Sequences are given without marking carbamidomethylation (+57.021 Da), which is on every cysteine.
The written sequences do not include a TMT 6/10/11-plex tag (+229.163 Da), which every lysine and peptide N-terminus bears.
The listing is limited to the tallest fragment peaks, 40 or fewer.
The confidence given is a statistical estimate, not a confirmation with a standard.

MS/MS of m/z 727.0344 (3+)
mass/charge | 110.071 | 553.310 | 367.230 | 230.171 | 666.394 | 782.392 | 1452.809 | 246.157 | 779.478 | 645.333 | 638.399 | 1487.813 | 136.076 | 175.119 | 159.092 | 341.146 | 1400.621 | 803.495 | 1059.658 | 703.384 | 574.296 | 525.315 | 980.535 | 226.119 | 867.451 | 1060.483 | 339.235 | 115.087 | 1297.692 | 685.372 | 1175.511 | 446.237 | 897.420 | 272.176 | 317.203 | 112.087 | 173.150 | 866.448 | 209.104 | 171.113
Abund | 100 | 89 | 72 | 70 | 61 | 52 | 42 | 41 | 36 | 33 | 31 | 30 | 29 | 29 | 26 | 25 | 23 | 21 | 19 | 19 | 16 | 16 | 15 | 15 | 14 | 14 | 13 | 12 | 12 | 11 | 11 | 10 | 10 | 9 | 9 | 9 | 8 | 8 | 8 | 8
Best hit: HWILPQDYDHAQAEAR - confident, 99%
Mass error: +0.2 ppm
Share of listed intensity explained: 78%
Protein's organism: Homo sapiens
Neutral mass: 2178.081 Da
Stretches of unproven order: P5-Q6, A13-E14
Marked peaks:
ion	m/z
Imm-H	110.07
Imm-R-17	112.09
Imm-Y	136.08
Imm-W	159.09
y1	175.12
internal HA	209.10
internal PQ	226.12
whole tag	230.17
y2	246.16
a1	339.24
internal PQD	341.15
b1	367.23
y4	446.24
a2	525.32
b2	553.31
y5	574.30
a3	638.40
y6	645.33
b3	666.39
b4	779.48
y7	782.39
y8	897.42
y9	1060.48
y10	1175.51
y12	1400.62

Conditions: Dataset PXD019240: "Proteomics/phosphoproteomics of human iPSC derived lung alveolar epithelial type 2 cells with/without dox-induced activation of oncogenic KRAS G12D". Derived from Homo sapiens. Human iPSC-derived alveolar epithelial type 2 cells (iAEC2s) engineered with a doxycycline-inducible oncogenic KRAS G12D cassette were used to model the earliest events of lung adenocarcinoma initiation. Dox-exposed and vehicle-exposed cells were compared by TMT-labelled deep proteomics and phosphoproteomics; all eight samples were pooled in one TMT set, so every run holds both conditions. Conditions of this sample: strain: iPSC line with NKX2-1 GFP and SFTPC tdTomato reporters; material: iPSC-derived alveolar epithelial type 2 cells; genotype: doxycycline-inducible KRAS G12D in AAVS1; extract: whole proteome; tmt mix: doxycycline vs vehicle. enzyme=trypsin. Note that the instrument was Q Exactive HF-X. Note that fragments of known charge are reported as if singly charged.